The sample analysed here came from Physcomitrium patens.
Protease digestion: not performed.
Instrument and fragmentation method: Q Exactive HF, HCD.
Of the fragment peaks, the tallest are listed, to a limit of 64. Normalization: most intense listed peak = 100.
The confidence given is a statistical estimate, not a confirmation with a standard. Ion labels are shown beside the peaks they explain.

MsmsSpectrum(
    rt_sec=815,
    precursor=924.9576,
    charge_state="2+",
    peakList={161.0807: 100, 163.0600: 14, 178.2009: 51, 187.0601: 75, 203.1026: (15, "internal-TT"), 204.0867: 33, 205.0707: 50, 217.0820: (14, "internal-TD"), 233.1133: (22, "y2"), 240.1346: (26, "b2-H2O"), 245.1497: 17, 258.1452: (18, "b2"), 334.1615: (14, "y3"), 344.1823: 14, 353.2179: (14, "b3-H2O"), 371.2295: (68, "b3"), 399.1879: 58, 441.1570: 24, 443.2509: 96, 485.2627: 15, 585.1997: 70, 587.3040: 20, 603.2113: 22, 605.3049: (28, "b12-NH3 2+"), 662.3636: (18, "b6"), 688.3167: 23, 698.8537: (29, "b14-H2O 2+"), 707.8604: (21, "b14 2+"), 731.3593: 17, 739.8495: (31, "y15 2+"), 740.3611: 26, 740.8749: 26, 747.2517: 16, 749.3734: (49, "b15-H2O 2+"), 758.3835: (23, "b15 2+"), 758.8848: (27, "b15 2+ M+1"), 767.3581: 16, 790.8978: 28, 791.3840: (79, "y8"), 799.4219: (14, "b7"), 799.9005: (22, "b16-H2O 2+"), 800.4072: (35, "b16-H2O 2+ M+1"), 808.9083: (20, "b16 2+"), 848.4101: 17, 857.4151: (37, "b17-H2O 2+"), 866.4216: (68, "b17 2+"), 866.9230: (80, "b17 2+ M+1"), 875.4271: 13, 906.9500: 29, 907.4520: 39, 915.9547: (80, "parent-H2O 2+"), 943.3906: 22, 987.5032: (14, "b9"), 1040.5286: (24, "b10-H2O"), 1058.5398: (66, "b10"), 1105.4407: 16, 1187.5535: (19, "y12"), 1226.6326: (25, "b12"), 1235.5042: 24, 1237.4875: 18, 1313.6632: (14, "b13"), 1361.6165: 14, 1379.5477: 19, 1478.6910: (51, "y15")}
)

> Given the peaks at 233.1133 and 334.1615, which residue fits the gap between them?
Taking the difference yields 101.0482, in agreement with threonine (T), residue mass 101.0477.

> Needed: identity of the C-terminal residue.
Residue: valine (V).

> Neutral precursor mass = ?
Neutral mass: 1847.901 Da; formula: (m/z − 1.00728) × 2.

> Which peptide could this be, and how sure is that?
1) EKLPGHHSTAPASTTTDV | secure

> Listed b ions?
b2, b3, b6, b7, b9, b10, b12, b13, b14, b15, b16 and b17.

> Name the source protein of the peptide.
Dehydrin (LOC112282923, A9U2L3), residues 273 to 290.

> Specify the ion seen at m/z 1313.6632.
It is b13 at m/z 1313.6632: the first 13 residues (EKLPGHHSTAPAS), charge 1+.

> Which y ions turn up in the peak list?
y2, y3, y8, y12 and y15.